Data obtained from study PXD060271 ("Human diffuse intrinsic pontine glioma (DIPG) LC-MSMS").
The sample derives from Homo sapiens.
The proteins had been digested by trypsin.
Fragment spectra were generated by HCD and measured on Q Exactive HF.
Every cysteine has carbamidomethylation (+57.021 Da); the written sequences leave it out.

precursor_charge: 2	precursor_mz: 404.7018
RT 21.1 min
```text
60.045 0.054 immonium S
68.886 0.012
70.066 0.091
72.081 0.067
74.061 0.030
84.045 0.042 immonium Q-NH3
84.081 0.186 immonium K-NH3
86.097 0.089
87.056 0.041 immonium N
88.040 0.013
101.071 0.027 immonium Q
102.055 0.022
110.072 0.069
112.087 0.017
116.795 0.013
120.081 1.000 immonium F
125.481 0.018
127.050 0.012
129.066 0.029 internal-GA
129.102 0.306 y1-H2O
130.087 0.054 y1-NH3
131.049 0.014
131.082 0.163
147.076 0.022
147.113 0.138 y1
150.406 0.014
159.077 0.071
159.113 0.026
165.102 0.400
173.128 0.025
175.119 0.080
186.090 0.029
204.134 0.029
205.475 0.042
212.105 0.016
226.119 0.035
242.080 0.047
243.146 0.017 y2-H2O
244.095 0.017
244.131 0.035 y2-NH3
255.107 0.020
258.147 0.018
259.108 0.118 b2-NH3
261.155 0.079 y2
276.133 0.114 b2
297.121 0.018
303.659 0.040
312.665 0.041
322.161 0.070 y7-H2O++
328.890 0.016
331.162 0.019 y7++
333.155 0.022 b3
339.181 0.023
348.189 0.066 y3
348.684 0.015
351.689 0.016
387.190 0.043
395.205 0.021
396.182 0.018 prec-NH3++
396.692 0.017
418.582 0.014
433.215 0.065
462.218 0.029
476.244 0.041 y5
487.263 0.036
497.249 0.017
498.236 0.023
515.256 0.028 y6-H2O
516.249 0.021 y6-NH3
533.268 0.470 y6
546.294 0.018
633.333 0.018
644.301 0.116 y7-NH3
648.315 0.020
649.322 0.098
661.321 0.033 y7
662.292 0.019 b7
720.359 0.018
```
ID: FQGAGSNK (very high, 99%)
Modified residues: none | Chemical formula: C34H53N11O12 | Monoisotopic mass: 807.3875 Da | Precursor error: +1.9 ppm | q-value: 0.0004 | Measured neutral mass: 807.389 Da